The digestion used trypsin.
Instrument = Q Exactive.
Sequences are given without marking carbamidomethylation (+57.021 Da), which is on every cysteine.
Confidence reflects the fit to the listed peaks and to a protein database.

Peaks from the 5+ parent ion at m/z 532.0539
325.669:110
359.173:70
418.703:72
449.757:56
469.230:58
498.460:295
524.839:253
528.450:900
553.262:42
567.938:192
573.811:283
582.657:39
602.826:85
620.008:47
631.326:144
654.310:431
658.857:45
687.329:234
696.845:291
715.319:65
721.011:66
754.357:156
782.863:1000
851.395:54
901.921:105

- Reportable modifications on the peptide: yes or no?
  None.

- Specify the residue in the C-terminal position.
  Arginine (R).

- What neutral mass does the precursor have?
  Applying (m/z − 1.00728) × 5 yields 2655.233 Da.

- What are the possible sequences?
  1. SRDHTVSATHGDMDQNTRDIIMR (0.99)

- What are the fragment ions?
  573.811: y9^2+ | 631.326: y10^2+ | 696.845: y11^2+ | 754.357: y12^2+ | 782.863: y13^2+ | 851.395: y14^2+ | 567.938: y14^3+ | 901.921: y15^2+ | 654.310: y17^3+ | 687.329: y18^3+ | 721.011: y19^3+ | 359.173: b3 | 418.703: b8-H2O^2+ | 469.230: b9-H2O^2+ | 528.450: parent-H2O^5+

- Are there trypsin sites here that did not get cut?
  After R2 and R18; 2 in total.

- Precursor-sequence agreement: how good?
  The calculated value is m/z 532.0521, and the resulting error is +3.4 ppm.

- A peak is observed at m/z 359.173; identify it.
  At m/z 359.173 the ion is b3, which denotes the first 3 residues (SRD), charge 1+.